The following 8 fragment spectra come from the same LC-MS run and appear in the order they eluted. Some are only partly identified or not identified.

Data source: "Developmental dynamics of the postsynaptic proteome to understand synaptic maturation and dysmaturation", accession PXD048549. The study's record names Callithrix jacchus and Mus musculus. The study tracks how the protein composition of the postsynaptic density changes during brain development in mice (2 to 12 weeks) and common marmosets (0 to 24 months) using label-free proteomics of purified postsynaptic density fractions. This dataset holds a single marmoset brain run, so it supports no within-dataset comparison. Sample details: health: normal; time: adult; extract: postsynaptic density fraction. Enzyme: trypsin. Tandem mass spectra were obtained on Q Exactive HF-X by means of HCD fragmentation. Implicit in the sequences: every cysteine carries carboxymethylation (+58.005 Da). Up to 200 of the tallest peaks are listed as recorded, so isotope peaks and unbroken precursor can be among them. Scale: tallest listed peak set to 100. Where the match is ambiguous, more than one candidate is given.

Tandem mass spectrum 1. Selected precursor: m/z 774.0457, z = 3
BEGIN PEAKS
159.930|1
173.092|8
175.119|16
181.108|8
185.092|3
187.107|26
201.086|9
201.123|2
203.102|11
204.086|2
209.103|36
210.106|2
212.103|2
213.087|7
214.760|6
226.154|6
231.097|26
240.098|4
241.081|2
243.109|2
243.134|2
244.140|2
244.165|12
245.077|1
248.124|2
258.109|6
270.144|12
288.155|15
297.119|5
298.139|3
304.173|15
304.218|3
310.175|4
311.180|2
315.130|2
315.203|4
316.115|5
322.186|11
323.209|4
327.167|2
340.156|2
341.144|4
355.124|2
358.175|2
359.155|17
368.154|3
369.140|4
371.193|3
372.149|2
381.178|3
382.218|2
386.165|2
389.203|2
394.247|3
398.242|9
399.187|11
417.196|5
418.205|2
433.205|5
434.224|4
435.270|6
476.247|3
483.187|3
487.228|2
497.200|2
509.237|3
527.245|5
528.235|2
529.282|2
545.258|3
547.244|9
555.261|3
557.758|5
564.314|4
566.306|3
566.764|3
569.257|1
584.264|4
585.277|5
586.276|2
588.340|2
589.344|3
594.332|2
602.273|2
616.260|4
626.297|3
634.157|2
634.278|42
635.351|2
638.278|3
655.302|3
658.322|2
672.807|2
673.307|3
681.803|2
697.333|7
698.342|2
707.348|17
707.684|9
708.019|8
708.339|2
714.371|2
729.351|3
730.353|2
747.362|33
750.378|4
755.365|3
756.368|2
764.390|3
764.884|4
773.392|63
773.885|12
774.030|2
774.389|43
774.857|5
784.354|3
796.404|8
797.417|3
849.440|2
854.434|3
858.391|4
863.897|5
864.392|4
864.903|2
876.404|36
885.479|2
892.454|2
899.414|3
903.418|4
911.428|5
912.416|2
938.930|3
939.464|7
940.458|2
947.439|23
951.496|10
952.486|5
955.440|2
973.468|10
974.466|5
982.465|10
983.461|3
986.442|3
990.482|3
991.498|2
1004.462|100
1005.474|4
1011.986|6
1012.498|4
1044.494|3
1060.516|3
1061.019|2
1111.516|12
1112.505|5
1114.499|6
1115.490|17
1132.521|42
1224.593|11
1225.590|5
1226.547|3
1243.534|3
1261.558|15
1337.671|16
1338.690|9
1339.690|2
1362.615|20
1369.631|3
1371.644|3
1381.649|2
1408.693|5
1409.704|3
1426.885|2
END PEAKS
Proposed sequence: unknown
Measured neutral mass: 2319.115 Da

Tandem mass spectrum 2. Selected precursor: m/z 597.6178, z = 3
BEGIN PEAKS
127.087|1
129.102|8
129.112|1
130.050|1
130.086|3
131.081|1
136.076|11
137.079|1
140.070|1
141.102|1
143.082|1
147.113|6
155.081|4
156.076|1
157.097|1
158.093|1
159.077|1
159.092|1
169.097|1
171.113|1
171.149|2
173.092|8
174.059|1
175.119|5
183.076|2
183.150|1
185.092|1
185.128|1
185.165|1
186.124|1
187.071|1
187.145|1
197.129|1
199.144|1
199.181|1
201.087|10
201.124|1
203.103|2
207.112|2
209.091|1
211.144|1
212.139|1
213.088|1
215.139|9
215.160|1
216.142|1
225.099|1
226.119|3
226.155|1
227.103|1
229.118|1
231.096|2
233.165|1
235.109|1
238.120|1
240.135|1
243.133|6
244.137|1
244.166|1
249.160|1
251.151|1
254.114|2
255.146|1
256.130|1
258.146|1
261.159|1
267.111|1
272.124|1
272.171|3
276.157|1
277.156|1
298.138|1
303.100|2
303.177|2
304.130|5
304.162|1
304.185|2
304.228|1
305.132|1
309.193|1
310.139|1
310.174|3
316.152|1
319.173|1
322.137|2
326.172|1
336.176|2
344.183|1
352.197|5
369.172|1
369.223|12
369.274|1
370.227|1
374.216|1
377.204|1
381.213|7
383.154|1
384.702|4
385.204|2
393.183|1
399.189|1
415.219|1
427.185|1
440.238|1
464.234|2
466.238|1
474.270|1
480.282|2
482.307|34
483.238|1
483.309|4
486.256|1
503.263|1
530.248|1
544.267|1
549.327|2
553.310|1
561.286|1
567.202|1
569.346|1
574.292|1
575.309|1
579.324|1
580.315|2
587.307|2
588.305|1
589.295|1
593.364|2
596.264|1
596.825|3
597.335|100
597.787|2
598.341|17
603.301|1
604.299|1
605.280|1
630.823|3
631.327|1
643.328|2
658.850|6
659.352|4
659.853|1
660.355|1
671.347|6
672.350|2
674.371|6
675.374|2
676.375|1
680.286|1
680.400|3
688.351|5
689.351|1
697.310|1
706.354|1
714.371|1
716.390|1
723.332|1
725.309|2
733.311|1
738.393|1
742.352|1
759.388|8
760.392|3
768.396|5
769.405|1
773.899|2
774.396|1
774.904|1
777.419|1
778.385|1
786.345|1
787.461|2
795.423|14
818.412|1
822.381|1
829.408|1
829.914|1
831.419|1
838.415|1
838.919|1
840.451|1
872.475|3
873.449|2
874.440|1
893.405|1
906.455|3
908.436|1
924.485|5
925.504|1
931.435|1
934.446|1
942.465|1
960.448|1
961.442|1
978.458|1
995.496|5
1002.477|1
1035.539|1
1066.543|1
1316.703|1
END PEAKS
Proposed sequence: EPAPPN[Deamidated]GSAAEPPAEAGAR at M+1
How sure: 50%
Runners-up: nothing close
Measured neutral mass: 1789.832 Da (M+1 peak)
Marked peaks:
- 129.112: imm(R)
- 158.093: y1-NH3
- 175.119: y1
- 209.091: b2-H2O
- 227.103: b2
- 298.138: b3
- 303.177: y3
- 336.176: y7²⁺
- 374.216: y4
- 384.702: y8²⁺
- 385.204: y8²⁺ iso1
- 574.292: y6
- 671.347: y7
- 672.350: y7 iso1
- 733.311: b8-H2O
- 768.396: y8
- 769.405: y8 iso1
- 822.381: y18-NH3²⁺
- 893.405: b10

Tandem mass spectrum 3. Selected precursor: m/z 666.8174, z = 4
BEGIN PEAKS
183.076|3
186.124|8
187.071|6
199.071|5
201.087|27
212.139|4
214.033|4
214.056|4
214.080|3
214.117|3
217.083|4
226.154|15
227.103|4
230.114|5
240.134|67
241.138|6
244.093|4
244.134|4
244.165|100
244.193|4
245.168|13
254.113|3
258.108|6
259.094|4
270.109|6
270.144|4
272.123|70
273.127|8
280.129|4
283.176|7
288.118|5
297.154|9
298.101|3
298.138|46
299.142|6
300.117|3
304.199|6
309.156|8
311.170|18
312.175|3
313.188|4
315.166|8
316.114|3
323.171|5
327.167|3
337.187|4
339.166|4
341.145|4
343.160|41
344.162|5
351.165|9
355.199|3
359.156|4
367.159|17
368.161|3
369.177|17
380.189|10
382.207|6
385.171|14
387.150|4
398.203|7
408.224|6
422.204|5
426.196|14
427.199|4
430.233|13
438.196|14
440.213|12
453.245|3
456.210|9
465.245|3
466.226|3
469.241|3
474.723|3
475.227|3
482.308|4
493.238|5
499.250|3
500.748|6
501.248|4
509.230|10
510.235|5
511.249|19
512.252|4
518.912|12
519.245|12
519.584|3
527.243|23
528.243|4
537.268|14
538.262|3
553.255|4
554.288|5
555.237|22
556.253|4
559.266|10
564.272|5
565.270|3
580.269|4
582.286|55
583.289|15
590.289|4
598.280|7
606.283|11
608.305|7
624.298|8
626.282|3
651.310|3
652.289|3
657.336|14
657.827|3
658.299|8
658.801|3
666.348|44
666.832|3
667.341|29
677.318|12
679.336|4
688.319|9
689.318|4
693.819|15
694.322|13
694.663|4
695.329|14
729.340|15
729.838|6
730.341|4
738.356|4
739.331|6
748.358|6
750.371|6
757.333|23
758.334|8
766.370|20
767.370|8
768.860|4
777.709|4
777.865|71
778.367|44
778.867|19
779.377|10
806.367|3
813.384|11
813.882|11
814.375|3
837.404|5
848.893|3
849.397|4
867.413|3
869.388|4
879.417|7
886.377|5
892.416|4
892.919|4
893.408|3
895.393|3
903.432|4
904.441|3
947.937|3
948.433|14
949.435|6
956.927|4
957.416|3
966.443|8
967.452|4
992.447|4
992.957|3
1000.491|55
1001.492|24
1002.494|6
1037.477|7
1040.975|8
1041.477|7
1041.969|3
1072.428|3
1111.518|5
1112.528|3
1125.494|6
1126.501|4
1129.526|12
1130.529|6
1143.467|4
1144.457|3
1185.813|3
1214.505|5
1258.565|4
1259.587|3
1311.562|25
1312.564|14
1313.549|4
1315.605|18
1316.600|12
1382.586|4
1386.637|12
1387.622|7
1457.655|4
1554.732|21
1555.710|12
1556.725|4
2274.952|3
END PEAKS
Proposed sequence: AAEAPAAPAESAAPAAGEEPSKEEGEPK at M+2
How sure: 99%
Runners-up: nothing close
Modified residues: none
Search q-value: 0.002
Taxon: Callithrix jacchus
Measured neutral mass: 2663.240 Da (M+2 peak)
Marked peaks:
- 183.076: int. AE-H2O
- 187.071: int. GE
- 201.087: int. AE
- 226.154: y2-H2O
- 227.103: int. EP
- 230.114: int. SAA
- 240.134: int. APA
- 241.138: int. APA iso1
- 244.165: y2
- 245.168: y2 iso1
- 254.113: b3-H2O
- 258.108: int. AGE
- 270.109: int. AES-H2O
- 272.123: b3
- 273.127: b3 iso1
- 280.129: int. EAP-H2O
- 288.118: int. AES
- 297.154: int. PAAG
- 298.101: int. GEE-H2O
- 298.138: int. EAP
- 299.142: int. EAP iso1
- 311.170: int. APAA
- 312.175: int. APAA iso1
- 313.188: int. PSK
- 315.166: a4
- 316.114: int. GEE
- 327.167: int. SAAP
- 337.187: int. PAAP
- 343.160: b4
- 344.162: b4 iso1
- 355.199: y3-H2O
- 359.156: int. AESA
- 369.177: int. AEAP
- 385.171: int. PAES
- 387.150: int. AGEE
- 408.224: int. PAAPA
- 422.204: b5-H2O
- 426.196: int. PAAGE
- 427.199: int. PAAGE iso1
- 430.233: y4
- 440.213: b5
- 456.210: int. PAESA
- 493.238: b6-H2O
- 500.748: y9²⁺
- 501.248: y9²⁺ iso1
- 511.249: b6
- 512.252: b6 iso1
- 518.912: y15³⁺
- 519.245: y15³⁺ iso1
- 519.584: y15³⁺ iso2
- 527.243: int. PAESAA
- 528.243: int. PAESAA iso1
- 537.268: int. PAAPAE
- 554.288: a7
- 555.237: int. PAAGEE
- 559.266: y5
- 564.272: b7-H2O
- 582.286: b7
- 583.289: b7 iso1
- 658.299: y12²⁺
- 658.801: y12²⁺ iso1
- 679.336: b8
- 688.319: y6
- 689.318: y6 iso1
- 693.819: y13²⁺
- 694.322: y13²⁺ iso1
- 729.340: y14²⁺
- 729.838: y14²⁺ iso1
- 730.341: y14²⁺ iso2
- 750.371: b9
- 768.860: y15-H2O²⁺
- 777.865: y15²⁺
- 778.367: y15²⁺ iso1
- 778.867: y15²⁺ iso2
- 813.384: y16²⁺
- 813.882: y16²⁺ iso1
- 848.893: y17²⁺
- 849.397: y17²⁺ iso1
- 879.417: b10
- 892.416: y18²⁺
- 892.919: y18²⁺ iso1
- 903.432: y8
- 904.441: y8 iso1
- 947.937: y19-H2O²⁺
- 948.433: b11-H2O
- 949.435: b11-H2O iso1
- 956.927: y19²⁺
- 966.443: b11
- 967.452: b11 iso1
- 992.447: y20²⁺
- 992.957: y20²⁺ iso1
- 1000.491: y9
- 1001.492: y9 iso1
- 1002.494: y9 iso2
- 1037.477: b12
- 1040.975: y21²⁺
- 1041.477: y21²⁺ iso1
- 1111.518: y10-H2O
- 1112.528: y10-H2O iso1
- 1129.526: y10
- 1130.529: y10 iso1
- 1258.565: y11
- 1315.605: y12
- 1316.600: y12 iso1
- 1386.637: y13
- 1457.655: y14
- 1554.732: y15

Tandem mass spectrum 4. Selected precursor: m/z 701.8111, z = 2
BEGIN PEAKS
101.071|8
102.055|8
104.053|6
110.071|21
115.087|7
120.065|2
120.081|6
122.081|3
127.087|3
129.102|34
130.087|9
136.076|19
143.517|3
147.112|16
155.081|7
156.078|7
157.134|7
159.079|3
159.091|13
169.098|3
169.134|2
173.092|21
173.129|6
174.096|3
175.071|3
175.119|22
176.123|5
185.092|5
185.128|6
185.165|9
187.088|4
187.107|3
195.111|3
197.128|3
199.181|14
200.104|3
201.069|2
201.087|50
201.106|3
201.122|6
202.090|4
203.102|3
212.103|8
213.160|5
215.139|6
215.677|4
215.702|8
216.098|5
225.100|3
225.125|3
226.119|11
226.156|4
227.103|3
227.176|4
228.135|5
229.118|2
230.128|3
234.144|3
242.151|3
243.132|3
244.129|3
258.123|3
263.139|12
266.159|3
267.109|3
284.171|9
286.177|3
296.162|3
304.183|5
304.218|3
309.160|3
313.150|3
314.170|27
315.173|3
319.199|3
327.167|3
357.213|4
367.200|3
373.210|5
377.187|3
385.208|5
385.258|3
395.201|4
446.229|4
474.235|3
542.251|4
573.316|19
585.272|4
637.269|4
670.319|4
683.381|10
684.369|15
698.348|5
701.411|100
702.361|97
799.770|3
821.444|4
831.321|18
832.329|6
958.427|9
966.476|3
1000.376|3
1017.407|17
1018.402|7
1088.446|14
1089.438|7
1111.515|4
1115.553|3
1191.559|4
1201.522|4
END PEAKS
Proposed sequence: AELAWCQEEHK at M+1
How sure: 99%
Runners-up: nothing close
Modified residues: only the fixed ones
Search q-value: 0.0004
Measured neutral mass: 1401.608 Da (M+1 peak)
Marked peaks:
- 101.071: imm(Q)
- 102.055: imm(E)
- 110.071: imm(H)
- 129.102: y1-H2O
- 130.087: y1-NH3
- 147.112: y1
- 159.091: imm(W)
- 173.092: a2
- 174.096: a2 iso1
- 201.087: b2
- 202.090: b2 iso1
- 266.159: y2-H2O
- 284.171: y2
- 286.177: a3
- 296.162: b3-H2O
- 314.170: b3
- 315.173: b3 iso1
- 357.213: a4
- 367.200: b4-H2O
- 385.208: b4
- 395.201: y3-H2O
- 542.251: y4
- 670.319: y5
- 831.321: y6
- 832.329: y6 iso1
- 1000.376: y7-NH3
- 1017.407: y7
- 1018.402: y7 iso1
- 1088.446: y8
- 1201.522: y9

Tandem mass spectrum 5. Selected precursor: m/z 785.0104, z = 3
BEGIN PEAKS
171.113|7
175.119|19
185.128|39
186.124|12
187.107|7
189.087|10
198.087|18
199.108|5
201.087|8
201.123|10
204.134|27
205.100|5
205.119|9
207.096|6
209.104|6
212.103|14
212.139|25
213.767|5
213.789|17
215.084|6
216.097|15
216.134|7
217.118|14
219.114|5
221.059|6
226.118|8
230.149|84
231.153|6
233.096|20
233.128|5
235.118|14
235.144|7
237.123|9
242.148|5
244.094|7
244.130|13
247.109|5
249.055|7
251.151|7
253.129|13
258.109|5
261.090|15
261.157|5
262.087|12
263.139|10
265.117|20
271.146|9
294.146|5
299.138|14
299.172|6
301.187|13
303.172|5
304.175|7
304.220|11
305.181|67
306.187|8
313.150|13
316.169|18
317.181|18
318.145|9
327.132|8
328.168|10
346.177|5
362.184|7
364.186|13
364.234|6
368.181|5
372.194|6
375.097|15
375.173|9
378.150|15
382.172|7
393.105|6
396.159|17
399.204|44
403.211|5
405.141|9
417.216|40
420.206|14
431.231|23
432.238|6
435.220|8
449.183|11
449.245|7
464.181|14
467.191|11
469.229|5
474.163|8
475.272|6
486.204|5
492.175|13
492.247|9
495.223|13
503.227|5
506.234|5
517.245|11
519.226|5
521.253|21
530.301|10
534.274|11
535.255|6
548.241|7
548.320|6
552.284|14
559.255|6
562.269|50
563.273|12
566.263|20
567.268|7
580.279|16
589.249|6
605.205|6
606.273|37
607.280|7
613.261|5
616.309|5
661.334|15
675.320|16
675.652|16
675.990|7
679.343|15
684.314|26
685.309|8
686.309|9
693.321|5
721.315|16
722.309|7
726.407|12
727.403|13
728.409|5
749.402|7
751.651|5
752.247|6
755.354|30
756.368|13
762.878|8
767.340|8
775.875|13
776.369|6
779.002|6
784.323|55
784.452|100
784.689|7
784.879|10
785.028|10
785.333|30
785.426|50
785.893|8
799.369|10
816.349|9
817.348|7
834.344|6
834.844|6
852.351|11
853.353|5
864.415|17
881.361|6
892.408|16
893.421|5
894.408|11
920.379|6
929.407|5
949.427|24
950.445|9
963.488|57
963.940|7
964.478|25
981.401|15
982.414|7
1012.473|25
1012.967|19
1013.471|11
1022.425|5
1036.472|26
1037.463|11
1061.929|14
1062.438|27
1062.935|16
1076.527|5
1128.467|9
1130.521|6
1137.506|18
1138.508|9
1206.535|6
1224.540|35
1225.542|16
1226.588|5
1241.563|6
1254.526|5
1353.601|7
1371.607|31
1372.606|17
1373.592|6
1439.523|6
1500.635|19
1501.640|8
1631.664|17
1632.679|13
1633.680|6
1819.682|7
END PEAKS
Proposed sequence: TKSCSGVMEFSTSGHAYTDTGK at M+1
How sure: 99%
Runners-up: nothing close
Modified residues: only the fixed ones
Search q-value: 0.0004
Measured neutral mass: 2352.009 Da (M+1 peak)
Marked peaks:
- 186.124: y2-H2O
- 187.107: y2-NH3
- 204.134: y2
- 212.139: b2-H2O
- 226.118: int. SGV-H2O
- 230.149: b2
- 231.153: b2 iso1
- 244.130: int. SGV
- 299.172: b3-H2O
- 305.181: y3
- 306.187: y3 iso1
- 317.181: b3
- 393.105: int. SCSG
- 405.141: int. CSGV
- 420.206: y4
- 464.181: int. KSCS
- 521.253: y5
- 684.314: y6
- 686.309: y13²⁺
- 693.321: a7
- 721.315: b7
- 755.354: y7
- 779.002: prec-NH3³⁺
- 816.349: y15²⁺
- 834.344: b8-H2O
- 852.351: b8
- 853.353: b8 iso1
- 892.408: y8
- 894.408: y17²⁺
- 929.407: y18-NH3²⁺
- 949.427: y9
- 981.401: b9
- 982.414: b9 iso1
- 1036.472: y10
- 1061.929: y20²⁺
- 1062.438: y20²⁺ iso1
- 1062.935: y20²⁺ iso2
- 1128.467: b10
- 1137.506: y11
- 1138.508: y11 iso1
- 1206.535: y12-H2O
- 1224.540: y12
- 1225.542: y12 iso1
- 1353.601: y13-H2O
- 1371.607: y13
- 1372.606: y13 iso1
- 1500.635: y14
- 1501.640: y14 iso1
- 1631.664: y15
- 1632.679: y15 iso1
- 1633.680: y15 iso2

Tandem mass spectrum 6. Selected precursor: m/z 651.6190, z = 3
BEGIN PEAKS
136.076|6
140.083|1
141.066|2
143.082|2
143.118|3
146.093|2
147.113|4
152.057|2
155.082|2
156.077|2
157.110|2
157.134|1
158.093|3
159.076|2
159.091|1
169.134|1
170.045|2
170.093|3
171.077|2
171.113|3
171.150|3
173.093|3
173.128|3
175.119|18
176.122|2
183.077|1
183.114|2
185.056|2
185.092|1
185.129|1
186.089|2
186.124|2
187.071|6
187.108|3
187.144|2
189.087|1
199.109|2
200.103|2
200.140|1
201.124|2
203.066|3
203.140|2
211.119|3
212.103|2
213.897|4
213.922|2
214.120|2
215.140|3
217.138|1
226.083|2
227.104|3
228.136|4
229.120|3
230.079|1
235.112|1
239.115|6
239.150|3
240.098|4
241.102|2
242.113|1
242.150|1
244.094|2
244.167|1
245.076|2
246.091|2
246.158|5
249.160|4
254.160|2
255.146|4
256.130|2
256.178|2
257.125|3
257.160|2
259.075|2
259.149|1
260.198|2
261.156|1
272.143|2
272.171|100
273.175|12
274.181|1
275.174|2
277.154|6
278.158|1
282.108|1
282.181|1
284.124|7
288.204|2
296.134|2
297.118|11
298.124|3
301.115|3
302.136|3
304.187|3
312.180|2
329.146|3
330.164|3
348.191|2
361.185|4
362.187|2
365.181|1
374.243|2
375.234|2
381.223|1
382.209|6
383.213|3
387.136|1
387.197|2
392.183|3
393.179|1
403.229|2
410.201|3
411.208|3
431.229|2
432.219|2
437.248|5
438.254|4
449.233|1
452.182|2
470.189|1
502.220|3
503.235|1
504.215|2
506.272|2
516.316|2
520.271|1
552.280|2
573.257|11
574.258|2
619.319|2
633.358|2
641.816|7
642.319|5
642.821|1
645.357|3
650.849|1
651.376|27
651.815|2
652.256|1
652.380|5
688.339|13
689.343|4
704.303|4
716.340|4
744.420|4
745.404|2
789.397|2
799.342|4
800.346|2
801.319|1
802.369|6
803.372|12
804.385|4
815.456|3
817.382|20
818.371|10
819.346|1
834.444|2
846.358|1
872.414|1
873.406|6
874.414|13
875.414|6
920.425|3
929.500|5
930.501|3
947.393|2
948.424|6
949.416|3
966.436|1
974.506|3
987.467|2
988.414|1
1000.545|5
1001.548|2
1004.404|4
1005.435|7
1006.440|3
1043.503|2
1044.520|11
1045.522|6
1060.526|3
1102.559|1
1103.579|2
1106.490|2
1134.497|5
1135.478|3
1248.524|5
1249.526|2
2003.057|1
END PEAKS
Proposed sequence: VRGPYDEMGENMADDPR at M+1
How sure: 99%
Runners-up: nothing close
Modified residues: none
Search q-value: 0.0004
Taxon: Callithrix jacchus
Measured neutral mass: 1951.835 Da (M+1 peak)
Marked peaks:
- 136.076: imm(Y)
- 155.082: int. GP
- 157.110: y1-H2O
- 158.093: y1-NH3
- 159.076: int. GE-CO
- 175.119: y1
- 176.122: y1 iso1
- 187.071: int. GE
- 226.083: int. EN-H2O
- 239.150: b2-NH3
- 244.094: int. EN
- 245.076: int. DE
- 246.091: int. NM
- 254.160: y2-H2O
- 255.146: y2-NH3
- 256.178: b2
- 272.171: y2
- 273.175: y2 iso1
- 274.181: y2 iso2
- 301.115: int. GEN
- 387.197: y3
- 502.220: y4
- 503.235: b9²⁺
- 573.257: y5
- 574.258: y5 iso1
- 688.339: b6
- 689.343: b6 iso1
- 704.303: y6
- 801.319: y7-NH3
- 817.382: b7
- 920.425: a8
- 947.393: y8
- 948.424: b8
- 988.414: b9-NH3
- 1004.404: y9
- 1005.435: b9
- 1006.440: b9 iso1
- 1106.490: a10
- 1134.497: b10
- 1248.524: b11
- 1249.526: b11 iso1

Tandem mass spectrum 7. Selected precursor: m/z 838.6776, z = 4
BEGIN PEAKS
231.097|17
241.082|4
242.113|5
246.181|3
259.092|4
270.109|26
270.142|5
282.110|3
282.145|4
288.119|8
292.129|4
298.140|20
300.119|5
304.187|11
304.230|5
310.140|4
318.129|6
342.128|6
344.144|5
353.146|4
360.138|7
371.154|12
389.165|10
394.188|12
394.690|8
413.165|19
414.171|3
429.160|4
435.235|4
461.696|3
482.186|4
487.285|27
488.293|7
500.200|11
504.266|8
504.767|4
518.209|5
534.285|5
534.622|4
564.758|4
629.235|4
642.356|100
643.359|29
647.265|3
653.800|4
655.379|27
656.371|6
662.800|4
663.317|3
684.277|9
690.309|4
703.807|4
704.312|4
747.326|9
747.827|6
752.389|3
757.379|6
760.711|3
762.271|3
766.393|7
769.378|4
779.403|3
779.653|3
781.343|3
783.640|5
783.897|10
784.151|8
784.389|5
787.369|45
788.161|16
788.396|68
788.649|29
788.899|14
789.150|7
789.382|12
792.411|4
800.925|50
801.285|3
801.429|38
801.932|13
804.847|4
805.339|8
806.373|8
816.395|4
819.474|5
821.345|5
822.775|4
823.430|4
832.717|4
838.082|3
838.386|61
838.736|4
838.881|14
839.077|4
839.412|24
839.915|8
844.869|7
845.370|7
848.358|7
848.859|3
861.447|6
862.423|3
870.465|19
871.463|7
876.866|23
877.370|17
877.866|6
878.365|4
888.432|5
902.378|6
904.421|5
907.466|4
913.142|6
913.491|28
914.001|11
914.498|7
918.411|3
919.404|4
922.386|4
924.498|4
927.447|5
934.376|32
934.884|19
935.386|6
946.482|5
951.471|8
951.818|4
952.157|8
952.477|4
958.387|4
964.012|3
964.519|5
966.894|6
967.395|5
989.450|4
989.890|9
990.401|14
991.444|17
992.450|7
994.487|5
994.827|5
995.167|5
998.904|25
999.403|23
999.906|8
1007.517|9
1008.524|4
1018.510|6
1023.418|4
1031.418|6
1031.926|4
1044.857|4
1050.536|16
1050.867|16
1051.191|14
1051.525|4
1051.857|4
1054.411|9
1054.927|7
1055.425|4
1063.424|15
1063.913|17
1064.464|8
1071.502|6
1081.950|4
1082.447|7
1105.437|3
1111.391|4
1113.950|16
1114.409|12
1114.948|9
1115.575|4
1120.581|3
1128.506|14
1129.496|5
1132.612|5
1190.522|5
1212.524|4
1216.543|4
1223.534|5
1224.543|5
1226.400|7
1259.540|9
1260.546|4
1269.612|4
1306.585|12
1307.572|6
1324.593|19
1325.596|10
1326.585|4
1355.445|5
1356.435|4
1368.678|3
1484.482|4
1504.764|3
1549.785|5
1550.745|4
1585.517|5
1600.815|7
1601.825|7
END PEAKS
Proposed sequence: TTPAEN[Deamidated]GVNHTTSLTPKPPSQALHSQPAPGSVK at M+1
How sure: 50%
Runners-up: TTPAENGVN[Deamidated]HTTSLTPKPPSQALHSQPAPGSVK at M+1 10%
Measured neutral mass: 3350.681 Da (M+1 peak)
Marked peaks, taking the likeliest candidate:
- 246.181: y2
- 282.145: b3-H2O
- 487.285: y5
- 488.293: y5 iso1
- 504.266: y10²⁺
- 504.767: y10²⁺ iso1
- 534.285: y16³⁺
- 534.622: y16³⁺ iso1
- 655.379: y7
- 704.312: b14-NH3²⁺
- 752.389: y15²⁺
- 766.393: y8-NH3
- 792.411: y16-NH3²⁺
- 800.925: y16²⁺
- 801.429: y16²⁺ iso1
- 801.932: y16²⁺ iso2
- 822.775: y24³⁺
- 870.465: y9
- 871.463: y9 iso1
- 913.491: y18²⁺
- 914.001: y18²⁺ iso1
- 914.498: y18²⁺ iso2
- 964.012: y19²⁺
- 964.519: y19²⁺ iso1
- 1007.517: y10
- 1008.524: y10 iso1
- 1600.815: y16
- 1601.825: y16 iso1

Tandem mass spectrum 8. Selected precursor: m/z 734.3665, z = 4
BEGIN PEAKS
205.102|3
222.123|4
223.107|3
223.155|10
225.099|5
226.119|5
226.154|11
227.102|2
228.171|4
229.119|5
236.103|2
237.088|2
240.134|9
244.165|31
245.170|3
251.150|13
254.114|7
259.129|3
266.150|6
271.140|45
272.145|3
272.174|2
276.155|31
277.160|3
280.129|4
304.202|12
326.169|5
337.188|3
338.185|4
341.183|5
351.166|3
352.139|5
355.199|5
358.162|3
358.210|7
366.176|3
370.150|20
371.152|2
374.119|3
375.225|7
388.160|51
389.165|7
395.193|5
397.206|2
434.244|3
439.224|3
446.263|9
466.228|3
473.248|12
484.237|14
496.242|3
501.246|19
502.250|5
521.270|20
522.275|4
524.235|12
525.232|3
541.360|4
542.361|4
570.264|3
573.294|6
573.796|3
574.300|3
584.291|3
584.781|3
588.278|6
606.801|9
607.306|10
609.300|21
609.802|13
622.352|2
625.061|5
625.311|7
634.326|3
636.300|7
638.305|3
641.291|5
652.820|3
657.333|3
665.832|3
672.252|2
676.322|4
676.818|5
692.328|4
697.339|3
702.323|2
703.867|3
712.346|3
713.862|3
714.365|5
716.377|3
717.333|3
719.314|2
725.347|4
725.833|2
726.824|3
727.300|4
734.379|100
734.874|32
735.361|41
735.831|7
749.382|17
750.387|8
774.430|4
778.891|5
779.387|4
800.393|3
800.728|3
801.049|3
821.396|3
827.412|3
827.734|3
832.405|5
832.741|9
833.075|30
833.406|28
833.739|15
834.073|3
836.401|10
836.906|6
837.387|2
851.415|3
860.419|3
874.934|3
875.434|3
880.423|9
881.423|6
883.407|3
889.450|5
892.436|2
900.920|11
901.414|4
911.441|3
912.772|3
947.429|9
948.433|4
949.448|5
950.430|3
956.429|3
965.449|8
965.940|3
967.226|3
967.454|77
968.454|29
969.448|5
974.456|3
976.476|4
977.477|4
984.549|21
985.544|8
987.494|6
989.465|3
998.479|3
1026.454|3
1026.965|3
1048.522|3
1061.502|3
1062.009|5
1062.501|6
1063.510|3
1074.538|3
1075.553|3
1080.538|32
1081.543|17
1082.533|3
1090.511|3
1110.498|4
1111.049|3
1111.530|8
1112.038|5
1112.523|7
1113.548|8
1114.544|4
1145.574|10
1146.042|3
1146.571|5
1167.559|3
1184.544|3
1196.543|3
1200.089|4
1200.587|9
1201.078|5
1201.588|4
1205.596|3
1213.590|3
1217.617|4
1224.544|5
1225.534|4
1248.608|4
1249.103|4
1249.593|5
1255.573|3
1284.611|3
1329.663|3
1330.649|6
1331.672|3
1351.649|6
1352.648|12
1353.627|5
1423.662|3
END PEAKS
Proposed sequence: AQAPAPPAEEPKPVEAPAANSDQTVAVKE, carrying a sodium ion in place of a proton (+21.982 Da) at an undetermined site
How sure: 40%
Runners-up: nothing close
Measured neutral mass: 2933.437 Da
Marked peaks:
- 254.114: b3-NH3
- 259.129: y2-NH3
- 271.140: b3
- 272.145: b3 iso1
- 276.155: y2
- 277.160: y2 iso1
- 351.166: b4-NH3
- 375.225: y3
- 439.224: b5
- 446.263: y4
- 634.326: b13-NH3²⁺
- 676.322: y13²⁺
- 676.818: y13²⁺ iso1
- 774.430: y7
- 800.393: y23³⁺
- 800.728: y23³⁺ iso1
- 832.405: b17-NH3²⁺
- 832.741: y24³⁺
- 911.441: y8
- 998.479: y9
- 1200.089: y23²⁺
- 1200.587: y23²⁺ iso1
- 1201.078: y23²⁺ iso2
- 1201.588: y23²⁺ iso3
- 1248.608: y24²⁺
- 1249.103: y24²⁺ iso1
- 1351.649: y13